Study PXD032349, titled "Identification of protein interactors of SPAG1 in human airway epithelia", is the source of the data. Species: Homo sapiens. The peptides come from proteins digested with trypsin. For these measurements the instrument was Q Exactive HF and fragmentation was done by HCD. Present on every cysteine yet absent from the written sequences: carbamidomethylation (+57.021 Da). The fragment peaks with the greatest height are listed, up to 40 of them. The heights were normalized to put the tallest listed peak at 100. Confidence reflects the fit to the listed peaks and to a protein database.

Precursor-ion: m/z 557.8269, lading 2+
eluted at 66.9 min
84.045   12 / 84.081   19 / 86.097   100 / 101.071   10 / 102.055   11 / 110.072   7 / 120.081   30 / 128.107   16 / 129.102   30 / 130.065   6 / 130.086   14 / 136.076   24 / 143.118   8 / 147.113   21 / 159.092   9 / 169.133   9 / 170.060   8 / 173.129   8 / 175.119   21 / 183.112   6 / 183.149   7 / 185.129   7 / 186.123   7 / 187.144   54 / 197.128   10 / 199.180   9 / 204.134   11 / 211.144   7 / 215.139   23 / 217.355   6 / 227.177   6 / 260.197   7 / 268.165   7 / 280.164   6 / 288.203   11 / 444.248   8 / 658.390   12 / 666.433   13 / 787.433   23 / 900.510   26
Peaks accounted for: 175.119 -> y1, 288.203 -> y2, 658.390 -> y5, 787.433 -> y6, 900.510 -> y7, 215.139 -> b2, 197.128 -> b2-H2O, 187.144 -> a2, 199.180 -> internal-LI-CO, 227.177 -> internal-LI, 84.045 -> imm E-H2O, 86.097 -> imm L/I, 101.071 -> imm Q, 102.055 -> imm E
ID: TLIEQIELR (near certain, 99%)
Chemical formula: C49H87N13O16
Calculated monoisotopic mass: 1113.6394 Da
Explained intensity: 52%
Bond coverage: 5 of 8
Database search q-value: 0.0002
Protein match: Conserved oligomeric Golgi complex subunit 3 (COG3, Q96JB2)
Precursor neutral mass: 1113.639 Da
Residues whose order the peaks leave open: T1-L2, Q5-E7